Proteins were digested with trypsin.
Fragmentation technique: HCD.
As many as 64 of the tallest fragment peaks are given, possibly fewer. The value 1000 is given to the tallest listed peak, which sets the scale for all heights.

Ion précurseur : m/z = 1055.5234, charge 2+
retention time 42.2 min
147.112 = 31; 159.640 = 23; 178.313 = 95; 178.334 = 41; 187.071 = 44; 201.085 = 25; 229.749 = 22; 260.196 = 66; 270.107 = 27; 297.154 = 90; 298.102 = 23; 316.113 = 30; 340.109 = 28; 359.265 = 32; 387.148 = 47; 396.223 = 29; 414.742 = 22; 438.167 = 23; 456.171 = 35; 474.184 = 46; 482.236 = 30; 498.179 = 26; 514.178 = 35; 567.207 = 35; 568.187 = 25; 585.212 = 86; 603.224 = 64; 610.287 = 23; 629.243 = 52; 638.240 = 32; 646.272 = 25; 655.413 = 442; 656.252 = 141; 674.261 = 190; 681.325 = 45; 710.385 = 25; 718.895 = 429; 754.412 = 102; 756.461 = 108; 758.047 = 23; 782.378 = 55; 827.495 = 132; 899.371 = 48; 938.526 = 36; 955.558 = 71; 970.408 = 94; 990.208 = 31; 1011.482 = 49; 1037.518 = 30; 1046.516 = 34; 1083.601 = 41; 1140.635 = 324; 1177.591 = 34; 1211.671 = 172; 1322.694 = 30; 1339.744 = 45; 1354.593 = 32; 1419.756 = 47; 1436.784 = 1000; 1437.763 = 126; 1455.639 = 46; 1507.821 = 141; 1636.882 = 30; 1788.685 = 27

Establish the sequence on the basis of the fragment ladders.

The precursor ion at m/z 1055.5234 carries charge 2+, so its neutral mass is 2109.032 Da.

y series (read from the C-terminus; start 19.018, water plus a proton):
y1 147.112: +128.094 = K
y2 260.196: +113.084 = L/I
y3 359.265: +99.069 = V
y ion 655.413: +296.148 = an unresolved gap
y ion 756.461: +101.048 = T
y ion 827.495: +71.034 = A
y ion 955.558: +128.063 = Q
y ion 1083.601: +128.043 = Q
y ion 1140.635: +57.034 = G
y ion 1211.671: +71.036 = A
y ion 1339.744: +128.073 = Q
y ion 1436.784: +97.040 = P
y ion 1507.821: +71.037 = A
y ion 1636.882: +129.061 = possibly E
Subtracting the last y ion from MH+: 473.16 = an unresolved gap

The b ladder begins at 1.007 (a proton) and is read from the N-terminus:
b ion 474.184: +473.177 = an unresolved gap
b ion 603.224: +129.040 = possibly E
b ion 674.261: +71.037 = A
b ion 899.371: +225.110 = a gap that could be P + Q
b ion 970.408: +71.037 = A
b ion 1354.593: +384.185 = an unresolved gap
b ion 1455.639: +101.046 = T

These steps get as far as [473.177 Da][129.040 Da]APQAGQQAT[296.148 Da]VLK, leaving the gaps open. Mass does not tell L from I, so L stands for either.

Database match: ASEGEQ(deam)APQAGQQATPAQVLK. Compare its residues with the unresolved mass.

ASEGE accounts for the 473.177 gap (calc. 473.176).
Q(deam) accounts for the 129.040 gap (calc. 129.043).
PAQ accounts for the 296.148 gap (calc. 296.148).
Whole peptide: calculated 2109.034 Da, measured 2109.032.

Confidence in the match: secure
Assignments:
147.112,y1
260.196,y2
359.265,y3
655.413,y6
756.461,y7
827.495,y8
955.558,y9
1083.601,y10
1140.635,y11
1211.671,y12
1339.744,y13
1436.784,y14
718.895,y14++
1507.821,y15
754.412,y15++
1636.882,y16
474.184,b5
603.224,b6
674.261,b7
899.371,b9
970.408,b10
1354.593,b14
1455.639,b15
938.526,y9-NH3
1322.694,y13-NH3
1419.756,y14-NH3
710.385,y14-NH3++
1011.482,y20-NH3++
270.107,b3-H2O
456.171,b5-H2O
585.212,b6-H2O
656.252,b7-H2O
1046.516,p-H2O++
187.071,int. EG
201.085,int. Q(deam)A
297.154,int. APQ
298.102,int. EGE-H2O
316.113,int. EGE
387.148,int. GEQ(deam)A
396.223,int. PAQV
482.236,int. PQAGQ